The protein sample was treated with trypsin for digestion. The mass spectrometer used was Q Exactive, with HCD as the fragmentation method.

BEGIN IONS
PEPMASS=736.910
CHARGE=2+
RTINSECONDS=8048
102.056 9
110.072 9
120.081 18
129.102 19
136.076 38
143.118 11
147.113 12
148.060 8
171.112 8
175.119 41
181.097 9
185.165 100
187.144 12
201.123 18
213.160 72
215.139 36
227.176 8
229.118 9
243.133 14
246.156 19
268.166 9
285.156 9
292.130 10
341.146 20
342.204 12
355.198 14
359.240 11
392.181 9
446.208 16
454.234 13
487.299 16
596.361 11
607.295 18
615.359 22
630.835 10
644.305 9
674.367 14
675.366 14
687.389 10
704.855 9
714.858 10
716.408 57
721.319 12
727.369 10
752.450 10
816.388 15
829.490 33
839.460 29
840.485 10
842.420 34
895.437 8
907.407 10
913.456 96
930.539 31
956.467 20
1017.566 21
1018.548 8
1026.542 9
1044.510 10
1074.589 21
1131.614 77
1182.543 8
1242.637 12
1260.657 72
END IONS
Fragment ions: immonium E (102.056); y1 (175.119); a2 (185.165); internal TL-CO (187.144); b2 (213.160); internal TL (215.139); internal LE (243.133); y2 (246.156); b3 (342.204); y3 (359.240); y4 (487.299); y5 (615.359); y12(2+) (630.835); y6 (716.408); y7 (829.490); y8 (930.539); y9 (1017.566); y10 (1074.589); y11 (1131.614); y12-H2O (1242.637); y12 (1260.657)
Peptide candidates: {"VLEGGSTLTQQIAR": "99%"}
Modifications: none
Chemical formula: C62H109N19O22
Matched intensity: 52%
Cleavages seen: 12 of 13
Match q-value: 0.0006
Measured neutral mass: 1471.805 Da
Order not fixed by the main ion series: V1-L2